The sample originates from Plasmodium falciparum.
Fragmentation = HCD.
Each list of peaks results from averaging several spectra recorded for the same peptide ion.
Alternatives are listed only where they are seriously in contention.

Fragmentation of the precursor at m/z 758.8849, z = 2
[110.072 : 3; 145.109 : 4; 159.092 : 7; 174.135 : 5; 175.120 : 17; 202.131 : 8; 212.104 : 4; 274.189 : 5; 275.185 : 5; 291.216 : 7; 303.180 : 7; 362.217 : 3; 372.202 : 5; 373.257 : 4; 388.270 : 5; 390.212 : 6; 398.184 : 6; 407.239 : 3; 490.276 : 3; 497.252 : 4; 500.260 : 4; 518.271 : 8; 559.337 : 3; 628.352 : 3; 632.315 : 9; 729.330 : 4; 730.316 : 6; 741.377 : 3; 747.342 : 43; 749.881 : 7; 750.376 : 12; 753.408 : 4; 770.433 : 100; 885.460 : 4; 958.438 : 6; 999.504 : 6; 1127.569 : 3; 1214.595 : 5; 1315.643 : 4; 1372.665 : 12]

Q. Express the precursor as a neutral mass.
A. 1515.755 Da, calculated as (m/z − 1.00728) × 2.

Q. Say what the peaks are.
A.
y1 +R	175.120
y2 +V	274.189
y3 +V	373.257
y4 +W	559.337
y6 +PN	770.433
y7 +D	885.460
y8 +N	999.504
y8^2	500.260
y9 +Q	1127.569
y10 +S	1214.595
y11 +T	1315.643
b1 +(itraq4)-G	202.131
b2 +T	303.180
b3 +S	390.212
b4 +Q	518.271
b5 +N	632.315
b6 +D	747.342
b8 +PN	958.438
y6-17	753.408
b3-18	372.202
b6-18	729.330
b6-17	730.316
a1	174.135
a2	275.185
a3	362.217
a4	490.276
precursor-18^2	749.881
precursor-17^2	750.376
int. PN	212.104
int. PNW	398.184
int. PNWV	497.252
imm W	159.092
whole tag	145.109

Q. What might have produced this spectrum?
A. (itraq4)-GTSQNDPNWVVR
Conf.: near certain

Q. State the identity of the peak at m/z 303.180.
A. The ion at m/z 303.180 is b2, corresponding to the first 2 residues (GT), charge 1+.

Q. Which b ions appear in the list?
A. b1, b2, b3, b4, b5, b6 and b8.

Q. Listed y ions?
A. y1, y2, y3, y4, y6, y7, y8, y9, y10 and y11.